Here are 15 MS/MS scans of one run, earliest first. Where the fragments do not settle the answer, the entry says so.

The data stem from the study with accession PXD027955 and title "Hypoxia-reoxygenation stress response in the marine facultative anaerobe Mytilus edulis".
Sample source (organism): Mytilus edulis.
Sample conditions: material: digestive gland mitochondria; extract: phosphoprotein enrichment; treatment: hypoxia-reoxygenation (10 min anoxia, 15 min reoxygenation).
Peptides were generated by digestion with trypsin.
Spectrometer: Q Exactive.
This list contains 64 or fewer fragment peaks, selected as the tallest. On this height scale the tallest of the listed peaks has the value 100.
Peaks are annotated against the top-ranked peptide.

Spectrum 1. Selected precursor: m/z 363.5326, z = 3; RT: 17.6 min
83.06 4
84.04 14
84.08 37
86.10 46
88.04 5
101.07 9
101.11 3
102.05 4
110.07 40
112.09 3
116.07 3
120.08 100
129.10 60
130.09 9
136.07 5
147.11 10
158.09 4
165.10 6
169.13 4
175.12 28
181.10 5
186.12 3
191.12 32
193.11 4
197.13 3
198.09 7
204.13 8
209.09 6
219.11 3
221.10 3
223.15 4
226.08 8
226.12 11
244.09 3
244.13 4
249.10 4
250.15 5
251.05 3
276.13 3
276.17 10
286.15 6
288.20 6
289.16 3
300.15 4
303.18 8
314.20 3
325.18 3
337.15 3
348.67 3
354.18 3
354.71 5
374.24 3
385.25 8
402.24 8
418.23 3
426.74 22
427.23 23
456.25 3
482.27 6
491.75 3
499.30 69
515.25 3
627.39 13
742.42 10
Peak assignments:
y1	175.12
y2	303.18
y3	402.24
y4	499.30
y4++	250.15
y5	627.39
y5++	314.20
y6	742.42
b2	219.11
y1-NH3	158.09
y2-NH3	286.15
y4-NH3	482.27
y7-H2O++	426.74
y7-NH3++	427.23
a2	191.12
int(PV-CO)	169.13
int(PV)	197.13
int(QD)	244.09
int(DK)	244.13
int(FQ)	276.13
int(PVQ)	325.18
imm(Q-NH3)	84.04
imm(K-NH3)	84.08
imm(D)	88.04
imm(Q)	101.07
imm(K)	101.11
imm(R-NH3)	112.09
imm(F)	120.08
Match: AFQDKPVQR
Confidence: 0.99
Intensity explained: 58%; Bonds covered: 7 of 8

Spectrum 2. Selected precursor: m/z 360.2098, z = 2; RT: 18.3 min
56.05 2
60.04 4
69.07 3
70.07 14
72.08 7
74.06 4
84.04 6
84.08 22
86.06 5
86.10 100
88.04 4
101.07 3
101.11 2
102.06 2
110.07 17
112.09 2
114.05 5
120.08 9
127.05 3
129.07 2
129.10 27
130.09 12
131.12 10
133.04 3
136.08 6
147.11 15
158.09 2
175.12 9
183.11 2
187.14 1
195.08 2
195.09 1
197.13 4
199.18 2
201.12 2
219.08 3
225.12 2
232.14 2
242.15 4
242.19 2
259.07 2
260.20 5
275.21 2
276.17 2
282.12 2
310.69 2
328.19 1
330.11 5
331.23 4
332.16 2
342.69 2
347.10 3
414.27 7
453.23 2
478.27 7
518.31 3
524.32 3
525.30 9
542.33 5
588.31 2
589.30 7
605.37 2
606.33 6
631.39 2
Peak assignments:
y1	147.11
y2	260.20
y3	331.23
y4	478.27
b2	129.07
b3	242.15
y1-H2O	129.10
y1-NH3	130.09
y2-H2O	242.19
y4-CH4SO	414.27
a2	101.07
int(ALM[Oxidation])	332.16
imm(K-NH3)	84.08
imm(L/I)	86.10
imm(K)	101.11
Match: GALM[Oxidation]ALK
Confidence: 0.99
Intensity explained: 52%; Bonds covered: 5 of 6

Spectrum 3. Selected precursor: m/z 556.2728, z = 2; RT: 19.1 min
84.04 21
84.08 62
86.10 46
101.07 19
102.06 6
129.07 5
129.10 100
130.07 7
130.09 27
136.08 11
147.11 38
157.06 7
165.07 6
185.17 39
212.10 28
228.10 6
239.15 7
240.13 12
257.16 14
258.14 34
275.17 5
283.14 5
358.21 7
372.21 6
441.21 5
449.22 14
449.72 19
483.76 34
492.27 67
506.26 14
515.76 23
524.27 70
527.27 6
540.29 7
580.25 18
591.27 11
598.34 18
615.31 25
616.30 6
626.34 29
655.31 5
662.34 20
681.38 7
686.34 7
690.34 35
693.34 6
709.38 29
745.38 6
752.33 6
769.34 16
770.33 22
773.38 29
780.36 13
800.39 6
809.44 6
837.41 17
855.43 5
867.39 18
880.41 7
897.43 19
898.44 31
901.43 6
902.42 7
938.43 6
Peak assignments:
y1	147.11
y6	615.31
y7	686.34
y8	800.39
y9	897.43
y9++	449.22
y1-H2O	129.10
y1-NH3	130.09
y9-NH3	880.41
imm(E-H2O)	84.04
imm(K-NH3)	84.08
imm(Q)	101.07
imm(E)	102.06
Match: VDPNAPGEQGK
Confidence: 0.65
Alternative assignments: VDPNAPGEGQK 0.25

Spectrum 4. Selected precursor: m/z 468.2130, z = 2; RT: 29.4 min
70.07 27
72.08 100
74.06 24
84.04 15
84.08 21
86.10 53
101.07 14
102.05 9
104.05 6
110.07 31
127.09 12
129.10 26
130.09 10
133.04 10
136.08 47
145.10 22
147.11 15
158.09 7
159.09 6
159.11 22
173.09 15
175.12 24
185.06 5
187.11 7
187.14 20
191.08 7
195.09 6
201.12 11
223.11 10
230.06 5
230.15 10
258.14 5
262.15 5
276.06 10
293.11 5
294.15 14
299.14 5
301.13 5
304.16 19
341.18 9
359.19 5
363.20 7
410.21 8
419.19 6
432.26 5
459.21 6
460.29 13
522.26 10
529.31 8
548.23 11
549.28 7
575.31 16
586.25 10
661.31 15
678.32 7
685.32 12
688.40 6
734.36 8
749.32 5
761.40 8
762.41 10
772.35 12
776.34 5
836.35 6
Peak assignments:
y1	147.11
y2	294.15
y4	586.25
y5	749.32
y6	836.35
b2	187.11
y1-H2O	129.10
y1-NH3	130.09
y2-CH4SO	230.15
y3-CH4SO	359.19
y4-CH4SO	522.26
y5-CH4SO	685.32
y6-CH4SO	772.35
a2	159.11
parent-H2O++	459.21
imm(V)	72.08
imm(E-H2O)	84.04
imm(K-NH3)	84.08
imm(E)	102.05
imm(M)	104.05
imm(Y)	136.08
Match: VSYYEM[Oxidation]K
Confidence: 0.99
Intensity explained: 42%; Bonds covered: 5 of 6
Probably co-isolated: C[Carbamidomethyl]DLEDER [z=2] - y1 175.12, b2 276.06, y2 304.16, y3 419.19, y4 548.23, y5 661.31, y6 776.34

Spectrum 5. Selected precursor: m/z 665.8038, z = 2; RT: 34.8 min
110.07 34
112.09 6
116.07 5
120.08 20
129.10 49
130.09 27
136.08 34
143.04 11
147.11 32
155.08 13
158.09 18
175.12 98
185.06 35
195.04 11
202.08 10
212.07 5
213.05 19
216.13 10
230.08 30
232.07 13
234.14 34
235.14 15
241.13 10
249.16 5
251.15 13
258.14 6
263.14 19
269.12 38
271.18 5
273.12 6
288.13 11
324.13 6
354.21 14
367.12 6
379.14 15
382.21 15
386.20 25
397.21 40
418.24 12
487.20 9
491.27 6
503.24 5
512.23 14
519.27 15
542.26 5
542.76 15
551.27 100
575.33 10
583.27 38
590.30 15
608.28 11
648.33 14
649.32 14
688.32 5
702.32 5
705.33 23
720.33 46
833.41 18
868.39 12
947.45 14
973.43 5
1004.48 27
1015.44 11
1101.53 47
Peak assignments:
y1	147.11
y2	234.14
y3	397.21
y4	512.23
y5	583.27
y6	720.33
y7	833.41
y8	947.45
y9	1004.48
y10	1101.53
y10++	551.27
y11++	608.28
b2	230.08
y1-H2O	129.10
y1-NH3	130.09
y2-H2O	216.13
y6-H2O	702.32
y10-H2O++	542.26
y10-NH3++	542.76
b2-H2O	212.07
b2-NH3	213.05
b4-NH3	367.12
a2	202.08
int(PG)	155.08
int(LH)	251.15
int(NPG)	269.12
int(HAD)	324.13
int(PGNL)	382.21
int(HADY)	487.20
int(PGNLH)	519.27
int(PGNLHA)	590.30
imm(H)	110.07
imm(Y)	136.08
Match: DNPGNLHADYSK
Confidence: 0.99
Intensity explained: 63%; Bonds covered: 11 of 11

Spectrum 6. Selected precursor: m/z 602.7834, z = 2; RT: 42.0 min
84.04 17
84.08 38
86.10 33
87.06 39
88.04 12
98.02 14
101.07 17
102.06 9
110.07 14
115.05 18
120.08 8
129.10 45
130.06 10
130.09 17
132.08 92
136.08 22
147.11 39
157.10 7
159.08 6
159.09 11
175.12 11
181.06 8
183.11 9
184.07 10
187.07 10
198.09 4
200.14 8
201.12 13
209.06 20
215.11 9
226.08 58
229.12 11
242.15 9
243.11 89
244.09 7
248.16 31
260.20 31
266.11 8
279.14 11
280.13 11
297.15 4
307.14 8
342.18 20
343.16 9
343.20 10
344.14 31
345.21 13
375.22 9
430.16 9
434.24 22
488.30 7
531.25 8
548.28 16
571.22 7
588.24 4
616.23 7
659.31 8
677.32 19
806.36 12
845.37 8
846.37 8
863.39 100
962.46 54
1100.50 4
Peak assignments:
y1	147.11
y2	248.16
y3	434.24
y4	548.28
y5	677.32
y6	806.36
y7	863.39
y8	962.46
b2	243.11
b3	342.18
y1-H2O	129.10
y1-NH3	130.09
y4-NH3	531.25
y5-H2O	659.31
y7-H2O	845.37
y7-NH3	846.37
b2-NH3	226.08
a1	87.06
a2	215.11
int(VG)	157.10
int(GE-CO)	159.08
int(GE)	187.07
int(EN)	244.09
int(GEEN)	430.16
imm(E-H2O)	84.04
imm(K-NH3)	84.08
imm(Q)	101.07
imm(E)	102.06
imm(W)	159.09
Match: NQVGEENWTK
Confidence: 0.99
Intensity explained: 59%; Bonds covered: 8 of 9

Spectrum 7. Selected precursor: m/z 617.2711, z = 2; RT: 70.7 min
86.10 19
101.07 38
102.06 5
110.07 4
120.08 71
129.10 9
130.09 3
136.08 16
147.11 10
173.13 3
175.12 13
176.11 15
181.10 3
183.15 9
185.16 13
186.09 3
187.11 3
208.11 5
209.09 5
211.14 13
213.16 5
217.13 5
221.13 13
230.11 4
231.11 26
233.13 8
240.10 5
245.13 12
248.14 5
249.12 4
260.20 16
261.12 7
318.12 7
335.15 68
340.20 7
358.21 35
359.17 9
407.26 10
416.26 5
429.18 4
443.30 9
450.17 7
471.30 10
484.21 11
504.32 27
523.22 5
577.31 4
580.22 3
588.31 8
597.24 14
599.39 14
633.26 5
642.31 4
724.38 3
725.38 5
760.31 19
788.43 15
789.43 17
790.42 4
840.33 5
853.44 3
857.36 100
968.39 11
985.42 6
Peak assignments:
y1	175.12
y2	335.15
y3	450.17
y4	597.24
y5	760.31
y6	857.36
y6++	429.18
y7	985.42
b2	249.12
y2-NH3	318.12
y4-NH3	580.22
y6-NH3	840.33
y7-NH3	968.39
y7-H2O++	484.21
b2-H2O	231.11
b3-H2O	359.17
a2	221.13
int(TQ)	230.11
int(PY-CO)	233.13
int(PY)	261.12
int(PYFD)	523.22
imm(Q)	101.07
imm(F)	120.08
imm(Y)	136.08
Match: FTQPYFDC[Carbamidomethyl]R
Confidence: 0.99
Intensity explained: 57%; Bonds covered: 7 of 8

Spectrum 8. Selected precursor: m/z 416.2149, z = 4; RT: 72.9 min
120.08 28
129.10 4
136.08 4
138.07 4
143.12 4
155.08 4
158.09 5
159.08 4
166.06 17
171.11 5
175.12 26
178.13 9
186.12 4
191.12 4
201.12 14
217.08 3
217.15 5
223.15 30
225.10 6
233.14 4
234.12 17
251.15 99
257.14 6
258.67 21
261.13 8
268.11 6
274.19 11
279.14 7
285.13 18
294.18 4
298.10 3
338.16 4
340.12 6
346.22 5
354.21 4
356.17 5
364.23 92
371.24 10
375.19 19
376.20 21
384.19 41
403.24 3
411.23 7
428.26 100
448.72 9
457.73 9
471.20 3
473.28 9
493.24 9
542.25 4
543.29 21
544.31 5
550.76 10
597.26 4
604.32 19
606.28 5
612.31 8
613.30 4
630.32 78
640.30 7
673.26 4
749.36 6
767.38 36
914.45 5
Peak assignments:
y1	175.12
y2	274.19
y3	371.24
y3++	186.12
y4	428.26
y5	543.29
y6	630.32
y7	767.38
y7++	384.19
y8	914.45
y8++	457.73
y9++	493.24
y10++	550.76
b2	251.15
b3	364.23
y1-NH3	158.09
y3-NH3	354.21
y4-NH3	411.23
y6-H2O	612.31
y6-NH3	613.30
y7-H2O	749.36
y7-H2O++	375.19
y8-H2O++	448.72
b2-H2O	233.14
b3-H2O	346.22
a2	223.15
int(GP)	155.08
int(TD)	217.08
int(HS)	225.10
int(FH-CO)	257.14
int(FH)	285.13
int(HSD)	340.12
int(AFH)	356.17
int(DAFH)	471.20
imm(F)	120.08
Match: LHLPTDAFHSDGPVR
Confidence: 0.99
Intensity explained: 77%; Bonds covered: 12 of 14

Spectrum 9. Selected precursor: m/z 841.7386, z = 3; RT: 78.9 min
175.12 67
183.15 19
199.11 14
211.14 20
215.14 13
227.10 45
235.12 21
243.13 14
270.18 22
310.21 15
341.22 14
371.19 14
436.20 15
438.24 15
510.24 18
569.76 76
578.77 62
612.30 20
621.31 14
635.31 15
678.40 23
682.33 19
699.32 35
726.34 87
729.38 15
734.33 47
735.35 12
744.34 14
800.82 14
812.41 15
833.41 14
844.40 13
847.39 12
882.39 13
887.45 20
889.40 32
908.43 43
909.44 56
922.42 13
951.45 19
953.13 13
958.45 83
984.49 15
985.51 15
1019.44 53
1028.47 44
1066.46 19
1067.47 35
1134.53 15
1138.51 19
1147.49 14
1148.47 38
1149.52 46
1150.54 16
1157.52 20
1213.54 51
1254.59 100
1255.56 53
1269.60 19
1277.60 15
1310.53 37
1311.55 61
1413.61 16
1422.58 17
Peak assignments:
y5	612.30
y6	699.32
y7	812.41
y9	1028.47
y10	1157.52
y11	1254.59
b2	235.12
b6	734.33
b7++	436.20
b8	984.49
b10++	578.77
b11	1269.60
b11++	635.31
y17-NH3++	951.45
b10-H2O	1138.51
b10-H2O++	569.76
b15-H2O++	847.39
int(LEQ)	371.19
Match: HPLEQEHLGDLPESELSSTNYK
Confidence: 0.99
Intensity explained: 31%; Bonds covered: 11 of 21

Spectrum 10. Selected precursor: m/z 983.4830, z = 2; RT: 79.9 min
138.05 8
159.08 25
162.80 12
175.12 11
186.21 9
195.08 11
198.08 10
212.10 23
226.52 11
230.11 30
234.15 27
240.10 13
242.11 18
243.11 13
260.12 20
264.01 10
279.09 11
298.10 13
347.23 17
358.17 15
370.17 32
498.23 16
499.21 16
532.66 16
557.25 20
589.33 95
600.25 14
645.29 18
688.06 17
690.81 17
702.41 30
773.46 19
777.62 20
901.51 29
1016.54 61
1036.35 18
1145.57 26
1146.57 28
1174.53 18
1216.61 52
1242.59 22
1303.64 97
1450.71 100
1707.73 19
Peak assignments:
y2	234.15
y3	347.23
y5	589.33
y6	702.41
y7	773.46
y8	901.51
y9	1016.54
y10	1145.57
y11	1216.61
y12	1303.64
y13	1450.71
b2	159.08
b3	260.12
b3-H2O	242.11
b4-H2O	370.17
b5-H2O	498.23
b5-NH3	499.21
b6-H2O	645.29
int(TQ-H2O)	212.10
int(TQ)	230.11
int(NQ)	243.11
int(TQQ)	358.17
y10 M+1	1146.57
Match: SATQQFSAEDQALNQISK
Confidence: 0.99
Intensity explained: 73%; Bonds covered: 13 of 17

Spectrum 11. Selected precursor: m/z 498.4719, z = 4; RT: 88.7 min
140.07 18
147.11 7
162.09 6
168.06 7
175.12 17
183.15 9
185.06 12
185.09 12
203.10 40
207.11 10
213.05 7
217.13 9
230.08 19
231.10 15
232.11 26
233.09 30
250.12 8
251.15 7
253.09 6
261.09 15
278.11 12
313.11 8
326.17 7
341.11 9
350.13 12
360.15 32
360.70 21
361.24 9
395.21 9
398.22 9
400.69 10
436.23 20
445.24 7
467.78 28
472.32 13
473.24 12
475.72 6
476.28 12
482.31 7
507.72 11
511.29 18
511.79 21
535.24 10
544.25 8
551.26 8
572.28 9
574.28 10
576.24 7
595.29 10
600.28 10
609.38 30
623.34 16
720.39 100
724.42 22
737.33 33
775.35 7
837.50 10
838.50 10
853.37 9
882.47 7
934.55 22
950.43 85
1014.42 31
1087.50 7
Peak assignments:
y1	175.12
y8	1014.42
y8++	507.72
y9++	576.24
b2	231.10
y3-CH4SO	395.21
y5-CH4SO	595.29
y7-CH4SO	853.37
y8-CH4SO	950.43
y8-CH4SO++	475.72
y9-CH4SO++	544.25
b3-H2O	360.15
a2	203.10
Match: TEFSDFLHPEEAEHM[Oxidation]R
Confidence: 0.90
Intensity explained: 27%; Bonds covered: 4 of 15

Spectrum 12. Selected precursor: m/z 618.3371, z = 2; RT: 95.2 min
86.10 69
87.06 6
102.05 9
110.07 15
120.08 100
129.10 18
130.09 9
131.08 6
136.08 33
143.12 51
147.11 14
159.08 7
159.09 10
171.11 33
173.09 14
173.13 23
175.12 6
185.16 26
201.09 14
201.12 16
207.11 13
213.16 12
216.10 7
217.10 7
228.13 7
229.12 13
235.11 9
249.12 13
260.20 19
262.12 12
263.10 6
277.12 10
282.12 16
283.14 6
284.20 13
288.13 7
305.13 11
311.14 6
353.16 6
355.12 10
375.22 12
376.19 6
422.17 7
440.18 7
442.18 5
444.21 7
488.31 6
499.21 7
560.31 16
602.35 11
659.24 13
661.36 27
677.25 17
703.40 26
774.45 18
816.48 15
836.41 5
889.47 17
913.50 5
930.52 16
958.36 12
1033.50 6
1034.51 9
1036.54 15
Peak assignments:
y1	147.11
y2	260.20
y3	375.22
y4	488.31
y5	602.35
y6	703.40
y7	816.48
y8	930.52
b2	159.08
y1-H2O	129.10
y1-NH3	130.09
y8-NH3	913.50
b3-H2O	288.13
a2	131.08
imm(L/I)	86.10
imm(N)	87.06
imm(F)	120.08
Match: ASFNLTNIDLK
Confidence: 0.99
Intensity explained: 36%; Bonds covered: 9 of 10

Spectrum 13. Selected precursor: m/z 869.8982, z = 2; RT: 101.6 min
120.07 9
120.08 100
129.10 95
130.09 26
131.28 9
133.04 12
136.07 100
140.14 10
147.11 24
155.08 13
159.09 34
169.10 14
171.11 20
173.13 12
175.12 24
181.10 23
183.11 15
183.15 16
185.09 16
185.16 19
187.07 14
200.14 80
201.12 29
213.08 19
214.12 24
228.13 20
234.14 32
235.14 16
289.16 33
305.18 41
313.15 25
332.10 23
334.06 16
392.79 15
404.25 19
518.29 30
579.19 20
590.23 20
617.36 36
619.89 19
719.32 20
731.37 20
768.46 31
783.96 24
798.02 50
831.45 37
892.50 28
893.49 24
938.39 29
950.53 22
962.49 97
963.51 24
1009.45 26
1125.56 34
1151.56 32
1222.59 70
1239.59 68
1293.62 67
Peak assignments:
y1	147.11
y2	234.14
y3	305.18
y4	404.25
y5	518.29
y6	617.36
y8	831.45
y9	962.49
y10	1125.56
y11	1239.59
b2	187.07
y1-H2O	129.10
y1-NH3	130.09
y11-NH3	1222.59
int(PTN)	313.15
imm(Y)	136.07
Match: ADDPTNYMDVVNVASK
Confidence: 0.99
Intensity explained: 41%; Bonds covered: 11 of 15

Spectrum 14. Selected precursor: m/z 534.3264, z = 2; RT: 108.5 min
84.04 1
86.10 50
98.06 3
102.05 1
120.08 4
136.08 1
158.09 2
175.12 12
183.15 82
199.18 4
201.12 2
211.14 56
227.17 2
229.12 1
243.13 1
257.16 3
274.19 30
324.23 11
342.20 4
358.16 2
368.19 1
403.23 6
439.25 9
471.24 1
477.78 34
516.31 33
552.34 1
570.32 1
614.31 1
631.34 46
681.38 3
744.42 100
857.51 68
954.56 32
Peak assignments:
y1	175.12
y2	274.19
y3	403.23
y4	516.31
y5	631.34
y6	744.42
y7	857.51
y8	954.56
y8++	477.78
b2	211.14
b3	324.23
b5	552.34
y1-NH3	158.09
y2-NH3	257.16
y5-NH3	614.31
a2	183.15
int(LL-CO)	199.18
int(LD-CO)	201.12
int(LL)	227.17
int(LD)	229.12
int(IE)	243.13
int(LLD)	342.20
int(DIE)	358.16
int(PLLD)	439.25
int(LDIE)	471.24
int(PLLDIE)	681.38
imm(E-H2O)	84.04
imm(L/I)	86.10
imm(E)	102.05
Match: IPLLDIEVR
Confidence: 0.99
Intensity explained: 98%; Bonds covered: 8 of 8

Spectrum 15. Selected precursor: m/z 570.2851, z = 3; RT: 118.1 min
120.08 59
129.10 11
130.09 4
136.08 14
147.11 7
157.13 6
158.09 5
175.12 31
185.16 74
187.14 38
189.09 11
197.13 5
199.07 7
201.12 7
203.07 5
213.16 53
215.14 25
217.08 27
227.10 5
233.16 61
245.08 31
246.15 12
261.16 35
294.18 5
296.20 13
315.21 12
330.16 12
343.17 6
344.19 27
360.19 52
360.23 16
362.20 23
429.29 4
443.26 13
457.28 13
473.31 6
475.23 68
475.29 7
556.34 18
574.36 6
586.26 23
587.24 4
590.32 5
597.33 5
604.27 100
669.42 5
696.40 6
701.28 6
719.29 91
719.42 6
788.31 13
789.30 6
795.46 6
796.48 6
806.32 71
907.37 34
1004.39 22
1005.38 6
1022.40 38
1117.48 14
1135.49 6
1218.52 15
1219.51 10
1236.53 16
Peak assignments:
y1	175.12
y2	246.15
y4	475.23
y5	604.27
y6	719.29
y7	806.32
y8	907.37
y9	1022.40
y10	1135.49
y11	1236.53
b2	213.16
b3	360.23
b4	473.31
b5	574.36
y1-NH3	158.09
y3-NH3	343.17
y5-H2O	586.26
y5-NH3	587.24
y6-H2O	701.28
y7-H2O	788.31
y7-NH3	789.30
y9-H2O	1004.39
y9-NH3	1005.38
y10-H2O	1117.48
y11-H2O	1218.52
y11-NH3	1219.51
b5-H2O	556.34
b6-H2O	669.42
a2	185.16
int(IT-CO)	187.14
int(TS)	189.09
int(IT-H2O)	197.13
int(DT-H2O)	199.07
int(SD)	203.07
int(IT)	215.14
int(DT)	217.08
int(LF-CO)	233.16
int(DE)	245.08
int(LF)	261.16
int(TLD)	330.16
int(FIT-H2O)	344.19
int(FIT)	362.20
int(LFIT)	475.29
imm(F)	120.08
Match: VLFITLDTSDEDNAR
Confidence: 0.99
Intensity explained: 85%; Bonds covered: 12 of 14